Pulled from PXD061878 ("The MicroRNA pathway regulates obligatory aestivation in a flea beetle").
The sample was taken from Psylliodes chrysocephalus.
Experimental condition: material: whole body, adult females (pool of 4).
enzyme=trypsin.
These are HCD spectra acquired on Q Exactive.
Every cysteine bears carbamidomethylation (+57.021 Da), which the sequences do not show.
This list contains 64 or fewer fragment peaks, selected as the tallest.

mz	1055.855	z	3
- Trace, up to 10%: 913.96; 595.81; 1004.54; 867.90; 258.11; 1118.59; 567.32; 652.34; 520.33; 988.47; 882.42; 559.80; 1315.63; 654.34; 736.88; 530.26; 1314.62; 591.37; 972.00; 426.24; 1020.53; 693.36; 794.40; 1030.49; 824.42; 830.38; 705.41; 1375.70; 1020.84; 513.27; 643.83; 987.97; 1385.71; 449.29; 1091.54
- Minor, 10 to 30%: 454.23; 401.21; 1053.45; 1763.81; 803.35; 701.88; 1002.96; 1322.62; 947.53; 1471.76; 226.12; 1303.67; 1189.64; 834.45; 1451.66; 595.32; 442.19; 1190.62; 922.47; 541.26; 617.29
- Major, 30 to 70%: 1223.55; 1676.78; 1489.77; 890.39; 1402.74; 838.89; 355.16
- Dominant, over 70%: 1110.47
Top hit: IVVHAANELGNANVSPQEVIGYSGESEPER (prob. 99%)
Bond coverage: 22 of 29
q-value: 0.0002
From protein: Neuroglian (PSYICH_LOCUS4251, A0A9P0G7T6)
Residues whose order the peaks leave open: I1-H4, P16-Q17, G24-E25, P28-R30
Peak labels: 226.12 internal PQ; 258.11 internal QE; 355.16 internal PQE; 401.21 y3+; 442.19 internal SPQE; 449.29 b4+; 454.23 internal PQEV; 520.33 b5+; 530.26 y4+; 559.80 b11++; 567.32 internal PQEVI; 591.37 b6+; 595.32 b12++; 617.29 y5+; 643.83 b13-NH3++; 652.34 b13++; 693.36 b14-NH3++; 701.88 b14++; 705.41 b7+; 736.88 b15-NH3++; 803.35 y7+; 830.38 y15-NH3++; 834.45 b8+; 838.89 y15++; 882.42 y16++; 890.39 y8+; 913.96 b18-NH3++; 922.47 b18++; 947.53 b9+; 972.00 b19++; 1004.54 b10+; 1053.45 y9+; 1110.47 y10+; 1118.59 b11+; 1189.64 b12+; 1223.55 y11+; 1303.67 b13+; 1314.62 y25-H2O++; 1322.62 y12+; 1385.71 b14-NH3+; 1402.74 b14+; 1451.66 y13+; 1471.76 b15-H2O+; 1489.77 b15+; 1676.78 y15+; 1763.81 y16+